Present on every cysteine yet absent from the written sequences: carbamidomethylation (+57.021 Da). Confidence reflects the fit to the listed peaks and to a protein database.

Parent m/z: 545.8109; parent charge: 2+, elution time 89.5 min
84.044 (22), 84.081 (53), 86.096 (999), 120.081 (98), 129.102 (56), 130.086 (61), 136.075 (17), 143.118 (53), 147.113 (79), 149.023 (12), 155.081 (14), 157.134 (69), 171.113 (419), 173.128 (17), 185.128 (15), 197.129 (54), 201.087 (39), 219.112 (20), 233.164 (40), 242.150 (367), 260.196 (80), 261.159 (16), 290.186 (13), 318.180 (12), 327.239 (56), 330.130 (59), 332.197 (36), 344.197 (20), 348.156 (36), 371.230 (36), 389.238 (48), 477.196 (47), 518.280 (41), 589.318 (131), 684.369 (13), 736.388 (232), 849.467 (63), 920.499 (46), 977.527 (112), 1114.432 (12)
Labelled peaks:
imm. E-H2O 84.044
imm. K-NH3 84.081
imm. L/I 86.096
imm. F 120.081
y1-H2O 129.102
y1-NH3 130.086
a2 143.118
y1 147.113
internal AL-CO 157.134
b2 171.113
internal AL 185.128
internal AE 201.087
internal FA 219.112
internal LF-CO 233.164
b3 242.150
y2 260.196
internal LF 261.159
internal AEE 330.130
internal ALF 332.197
internal FAE 348.156
y3-H2O 371.230
y3 389.238
internal FAEE 477.196
y4 518.280
y5 589.318
b7-H2O 684.369
y6 736.388
y7 849.467
y8 920.499
y9 977.527
Matches:
1. LGALFAEELK: 99%
Modifications: none
Intensity explained: 94%
Bonds covered: 9 of 9
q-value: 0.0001
Observed mass: 1089.607 Da
Order not fixed by the main ion series: none

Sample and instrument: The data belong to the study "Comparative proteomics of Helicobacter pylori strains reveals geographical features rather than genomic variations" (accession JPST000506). The sample: organism: Helicobacter pylori. The peptides come from proteins digested with trypsin.